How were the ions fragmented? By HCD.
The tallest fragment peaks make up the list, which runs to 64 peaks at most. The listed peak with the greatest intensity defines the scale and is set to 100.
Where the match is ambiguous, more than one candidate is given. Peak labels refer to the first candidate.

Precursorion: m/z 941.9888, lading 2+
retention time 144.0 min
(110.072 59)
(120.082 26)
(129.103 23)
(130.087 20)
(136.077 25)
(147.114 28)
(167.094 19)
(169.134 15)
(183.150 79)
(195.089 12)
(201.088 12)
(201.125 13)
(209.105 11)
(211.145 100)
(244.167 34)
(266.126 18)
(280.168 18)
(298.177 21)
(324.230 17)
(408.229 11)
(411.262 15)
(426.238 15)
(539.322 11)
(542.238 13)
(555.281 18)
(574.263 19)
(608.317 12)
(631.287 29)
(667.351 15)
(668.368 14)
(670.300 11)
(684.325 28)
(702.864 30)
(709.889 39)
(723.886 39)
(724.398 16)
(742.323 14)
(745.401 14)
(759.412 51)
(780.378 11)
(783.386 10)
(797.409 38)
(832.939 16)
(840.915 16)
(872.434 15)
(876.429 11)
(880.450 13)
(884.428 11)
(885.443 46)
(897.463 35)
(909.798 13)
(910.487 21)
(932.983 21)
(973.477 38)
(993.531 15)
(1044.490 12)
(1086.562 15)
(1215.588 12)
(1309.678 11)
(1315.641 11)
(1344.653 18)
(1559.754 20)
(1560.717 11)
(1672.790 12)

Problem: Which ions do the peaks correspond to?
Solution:
574.26,y5
631.29,y6
872.43,y8
973.48,y9
1086.56,y10
1344.65,y12
1559.75,y14
780.38,y14++
885.44,y16++
211.15,b2
324.23,b3
411.26,b4
539.32,b5
668.37,b6
797.41,b7
910.49,b8
723.89,b13++
759.41,b14++
832.94,b15++
897.46,b16++
201.09,y2-H2O
742.32,y7-NH3
876.43,y16-H2O++
993.53,b9-H2O
183.15,a2
932.98,prec-H2O++
167.09,int(GH-CO)
195.09,int(GH)
201.13,int(LS)
209.11,int(HA)
266.13,int(GHA)
280.17,int(PLS-H2O)
298.18,int(PLS)
426.24,int(PLSQ)
555.28,int(PLSQE)
684.33,int(PLSQEE)
110.07,imm. H
120.08,imm. F

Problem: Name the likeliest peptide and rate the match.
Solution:
- IPLSQEEITLQGHAFEA 0.99

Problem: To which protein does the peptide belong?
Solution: Methylcrotonoyl-CoA carboxylase subunit alpha, mitochondrial (MCCC1, Q96RQ3), residues 368 to 384.

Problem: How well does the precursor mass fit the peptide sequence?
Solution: Theory gives m/z 941.9809; the error is then +8.4 ppm.

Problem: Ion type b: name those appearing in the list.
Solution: b2, b3, b4, b5, b6, b7, b8, b13, b14, b15 and b16.